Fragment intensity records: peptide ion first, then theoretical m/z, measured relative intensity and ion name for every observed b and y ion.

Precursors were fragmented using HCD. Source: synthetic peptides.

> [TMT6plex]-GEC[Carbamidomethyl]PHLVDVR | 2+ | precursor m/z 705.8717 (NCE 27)
175.119	10 = y1+
274.187	100 = y2+
389.214	2 = y3+
405.692	3 = b5++
416.234	6 = b2+
462.234	4 = b6++
488.283	1 = y4+
511.768	4 = b7++
569.282	6 = b8++
576.265	6 = b3+
618.816	3 = b9++
810.377	3 = b5+
835.478	2 = y7+
923.461	3 = b6+
995.509	3 = y8+
1022.529	2 = b7+
1137.556	46 = b8+

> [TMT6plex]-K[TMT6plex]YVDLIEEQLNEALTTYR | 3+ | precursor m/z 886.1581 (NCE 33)
175.119	7 = y1+
294.218	2 = b1++
338.182	3 = y2+
375.749	5 = b2++
425.284	10 = b3++
439.230	7 = y3+
482.797	100 = b4++
539.339	54 = b5++
540.278	12 = y4+
587.428	3 = b1+
595.881	46 = b6++
653.362	9 = y5+
660.402	47 = b7++
724.399	22 = y6+
724.924	45 = b8++
750.491	1 = b2+
788.953	52 = b9++
845.495	15 = b10++
849.560	2 = b3+
853.441	12 = y7+
902.516	7 = b11++
964.587	7 = b4+
967.038	9 = b12++
967.484	34 = y8+
1002.556	5 = b13++
1059.098	3 = b14++
1077.671	6 = b5+
1080.568	18 = y9+
1190.755	5 = b6+
1208.627	11 = y10+
1241.678	1 = b17++
1319.797	3 = b7+
1337.670	9 = y11+
1448.840	3 = b8+
1466.712	8 = y12+
1579.796	2 = y13+
1692.880	3 = y14+

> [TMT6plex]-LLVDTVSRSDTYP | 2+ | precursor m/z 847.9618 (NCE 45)
116.071	25 = y1+
279.134	6 = y2+
343.254	100 = b1+
456.338	62 = b2+
555.407	23 = b3+
658.375	13 = b10++
670.434	61 = b4+
771.481	37 = b5+
825.374	4 = y7+
870.550	9 = b6+
924.442	3 = y8+
1025.490	20 = y9+
1140.517	4 = y10+
1239.585	3 = y11+

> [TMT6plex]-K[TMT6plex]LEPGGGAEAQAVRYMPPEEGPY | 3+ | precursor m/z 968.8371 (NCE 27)
279.134	33 = y2+
336.155	17 = y3+
415.281	13 = b3++
465.198	2 = y4+
520.829	1 = b6++
549.340	1 = b7++
584.858	4 = b8++
587.428	1 = b1+
649.379	12 = b9++
684.898	8 = b10++
691.293	7 = y6+
700.512	2 = b2+
748.927	9 = b11++
784.446	7 = b12++
788.346	71 = y7+
829.555	7 = b3+
833.980	5 = b13++
912.031	6 = b14++
993.562	11 = b15++
1059.083	100 = b16++
1107.609	6 = b17++
1220.657	15 = b19++
1238.551	2 = y10+
1285.178	20 = b20++
1313.689	26 = b21++
1337.620	2 = y11+
1408.657	2 = y12+

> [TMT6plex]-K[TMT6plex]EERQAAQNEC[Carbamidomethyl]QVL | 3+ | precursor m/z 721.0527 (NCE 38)
132.102	22 = y1+
231.170	24 = y2+
294.218	4 = b1++
358.739	9 = b2++
423.260	6 = b3++
501.311	7 = b4++
565.340	7 = b5++
587.428	3 = b1+
600.859	13 = b6++
636.377	24 = b7++
700.407	43 = b8++
716.471	10 = b2+
757.428	61 = b9++
821.949	100 = b10++
845.513	4 = b3+
901.965	42 = b11++
965.994	52 = b12++
1015.528	1 = b13++

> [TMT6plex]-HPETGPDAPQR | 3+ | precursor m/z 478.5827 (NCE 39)
175.119	32 = y1+
184.118	3 = b1++
200.619	2 = y3++
232.645	4 = b2++
297.166	19 = b3++
303.178	2 = y2+
342.177	17 = y6++
347.690	3 = b4++
367.229	100 = b1+
370.688	2 = y7++
376.200	4 = b5++
400.230	28 = y3+
464.282	2 = b2+
471.267	59 = y4+
482.240	5 = b7++
534.259	1 = y10++
586.294	25 = y5+
593.324	10 = b3+
683.347	19 = y6+
694.372	4 = b4+
740.369	20 = y7+
751.394	4 = b5+
841.416	19 = y8+
970.459	4 = y9+

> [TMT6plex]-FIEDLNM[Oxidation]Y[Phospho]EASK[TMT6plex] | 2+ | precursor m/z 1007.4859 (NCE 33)
376.276	47 = y1+
377.239	65 = b1+
463.308	33 = y2+
490.323	49 = b2+
534.345	34 = y3+
619.365	41 = b3+
663.387	14 = y4+
734.392	100 = b4+
847.476	28 = b5+
906.417	14 = y5+
961.519	21 = b6+
1053.453	5 = y6+
1108.555	5 = b7+
1167.495	9 = y7+
1280.579	17 = y8+
1395.606	7 = y9+
1480.627	3 = b9+
1524.649	4 = y10+
1551.664	4 = b10+
1637.733	4 = y11+
1638.696	4 = b11+

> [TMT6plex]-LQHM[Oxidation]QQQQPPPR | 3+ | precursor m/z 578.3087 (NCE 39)
175.119	9 = y1+
233.642	10 = y4++
272.172	10 = y2+
304.690	35 = b3++
343.254	10 = b1+
369.224	25 = y3+
378.207	21 = b4++
442.237	18 = b5++
466.277	100 = y4+
471.313	49 = b2+
506.266	16 = b6++
570.295	12 = b7++
594.336	16 = y5+
608.372	32 = b3+
634.324	5 = b8++
722.394	18 = y6+
755.407	4 = b4+
850.453	12 = y7+
883.466	1 = b5+
978.512	8 = y8+

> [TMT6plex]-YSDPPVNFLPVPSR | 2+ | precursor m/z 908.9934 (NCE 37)
175.119	6 = y1+
359.204	9 = y3+
393.234	14 = b1+
480.266	9 = b2+
555.325	14 = y5+
595.292	100 = b3+
611.851	3 = y11++
692.345	4 = b4+
815.477	3 = y7+
888.466	3 = b6+
929.520	3 = y8+
1002.509	5 = b7+
1028.589	1 = y9+
1125.641	5 = y10+
1149.578	3 = b8+
1222.694	77 = y11+
1262.662	2 = b9+
1424.753	1 = y13+